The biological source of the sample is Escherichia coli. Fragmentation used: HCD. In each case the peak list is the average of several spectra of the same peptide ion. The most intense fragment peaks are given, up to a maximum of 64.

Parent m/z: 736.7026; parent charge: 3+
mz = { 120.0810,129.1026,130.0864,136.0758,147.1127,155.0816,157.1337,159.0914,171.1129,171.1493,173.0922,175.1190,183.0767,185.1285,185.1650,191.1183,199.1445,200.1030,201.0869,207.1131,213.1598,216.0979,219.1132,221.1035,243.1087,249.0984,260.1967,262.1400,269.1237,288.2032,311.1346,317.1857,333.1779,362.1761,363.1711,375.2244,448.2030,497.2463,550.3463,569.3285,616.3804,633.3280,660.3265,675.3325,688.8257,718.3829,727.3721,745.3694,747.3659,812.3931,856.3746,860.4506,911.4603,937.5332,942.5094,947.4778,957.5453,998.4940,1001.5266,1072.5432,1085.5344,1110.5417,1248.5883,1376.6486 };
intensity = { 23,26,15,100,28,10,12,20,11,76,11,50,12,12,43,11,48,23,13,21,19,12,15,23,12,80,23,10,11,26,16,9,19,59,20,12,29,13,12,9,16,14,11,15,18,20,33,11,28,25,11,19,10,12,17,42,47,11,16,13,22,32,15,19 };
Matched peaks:
129.1026 y1-H2O
130.0864 y1-NH3
136.0758 imm. Y
147.1127 y1
171.1493 a2
199.1445 b2
262.1400 y2
333.1779 y3
363.1711 int YAQ
448.2030 y4
675.3325 y6
688.8257 y13++
745.3694 y14++
812.3931 y7
911.4603 y8
942.5094 b10-H2O
998.4940 y9
1085.5344 y10
1248.5883 y11
1376.6486 y13
Best candidate: VVYAQSALGAYSSVHNIN[+0.9840]ADK - good, 95%
PTMs: deamidation on N18
Theoretical neutral mass: 2207.0859 Da
Matched intensity: 36%
Backbone bonds with an ion: 13 of 20
Order taken from the database: Y3-A7, G9-A10, N16-I17